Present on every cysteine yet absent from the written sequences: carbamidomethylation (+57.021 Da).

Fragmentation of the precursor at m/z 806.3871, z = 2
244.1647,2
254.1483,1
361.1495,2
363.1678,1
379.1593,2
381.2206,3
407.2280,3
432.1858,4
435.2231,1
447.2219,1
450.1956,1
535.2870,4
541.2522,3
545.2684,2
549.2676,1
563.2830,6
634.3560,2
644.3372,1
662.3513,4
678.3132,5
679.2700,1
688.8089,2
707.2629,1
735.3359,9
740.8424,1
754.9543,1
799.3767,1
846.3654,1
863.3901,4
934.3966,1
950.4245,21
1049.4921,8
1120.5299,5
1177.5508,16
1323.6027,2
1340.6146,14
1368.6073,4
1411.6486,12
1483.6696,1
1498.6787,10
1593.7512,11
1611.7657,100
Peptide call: LSAYGAVSQGHCHPK 99%
Mods: only the fixed ones | Matched intensity: 88% | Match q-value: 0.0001 | Specificity: one end was not made by the enzyme | Residues the ladder does not order: P14-K15
Ion assignments:
244.1647 → y2
381.2206 → y3
541.2522 → y4
678.3132 → y5
735.3359 → y6
863.3901 → y7
950.4245 → y8
1049.4921 → y9
1120.5299 → y10
1177.5508 → y11
1340.6146 → y12
1411.6486 → y13
1498.6787 → y14
435.2231 → b4
563.2830 → b6
662.3513 → b7
1368.6073 → b13
846.3654 → y7-NH3
740.8424 → y14-H2O^2
254.1483 → b3-H2O
545.2684 → b6-H2O
644.3372 → b7-H2O
407.2280 → a4
535.2870 → a6
634.3560 → a7
1611.7657 → parent
363.1678 → internal AYGA
379.1593 → internal SAYG

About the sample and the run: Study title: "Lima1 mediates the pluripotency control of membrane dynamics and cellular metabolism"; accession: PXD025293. The sample comes from Mus musculus. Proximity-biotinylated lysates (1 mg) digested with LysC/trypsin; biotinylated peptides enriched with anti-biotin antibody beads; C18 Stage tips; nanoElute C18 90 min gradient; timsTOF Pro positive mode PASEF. Sample conditions: treatment: proximity-dependent biotinylation of Lima1 interactors; extract: anti-biotin antibody enrichment of biotinylated peptides. The proteins were cleaved with trypsin. Analysis was carried out on timsTOF Pro. Peaks come from MaxQuant's processed lists, in which most multiply charged fragments are given as 1+.